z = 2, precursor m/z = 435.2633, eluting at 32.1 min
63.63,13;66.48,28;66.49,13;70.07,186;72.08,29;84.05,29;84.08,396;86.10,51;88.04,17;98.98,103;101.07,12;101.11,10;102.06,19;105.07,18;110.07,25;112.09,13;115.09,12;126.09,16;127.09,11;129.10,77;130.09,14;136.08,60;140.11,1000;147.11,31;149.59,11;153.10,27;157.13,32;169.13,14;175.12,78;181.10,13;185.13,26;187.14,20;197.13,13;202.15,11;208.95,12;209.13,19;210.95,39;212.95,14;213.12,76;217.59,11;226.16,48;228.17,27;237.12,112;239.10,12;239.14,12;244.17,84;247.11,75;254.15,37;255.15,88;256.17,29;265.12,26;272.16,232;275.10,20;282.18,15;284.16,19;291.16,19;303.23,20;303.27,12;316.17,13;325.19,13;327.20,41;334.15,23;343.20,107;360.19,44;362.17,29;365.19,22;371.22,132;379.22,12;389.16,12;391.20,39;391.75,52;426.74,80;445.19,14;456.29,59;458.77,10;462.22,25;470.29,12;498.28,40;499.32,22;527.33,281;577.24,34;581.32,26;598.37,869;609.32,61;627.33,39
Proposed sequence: SK[+56.0262]AAK[+56.0262]PR, 90%
Modifications: propionylation on K2 and propionylation on K5; Formula: C38H68N12O11; Error: -1.2 ppm; Protein's organism: Homo sapiens; Residues the ladder does not order: K5-P6
Ions assigned: 70.07 imm(P), 112.09 imm(R-NH3), 175.12 y1, 244.17 a2, 254.15 b2-H2O, 255.15 y2-NH3, 272.16 b2, 325.19 b3-H2O, 327.20 internal K[+56.0262]AA, 343.20 b3, 391.75 y6++, 456.29 y3, 527.33 y4, 598.37 y5

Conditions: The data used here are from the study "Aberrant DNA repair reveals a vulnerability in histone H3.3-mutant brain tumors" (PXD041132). Source organism: Homo sapiens. Recorded for this sample: strain: U2OS; material: cells (histone gel bands from total extract). For digestion, trypsin was used. Tandem mass spectra were obtained on Q Exactive HF by means of HCD fragmentation.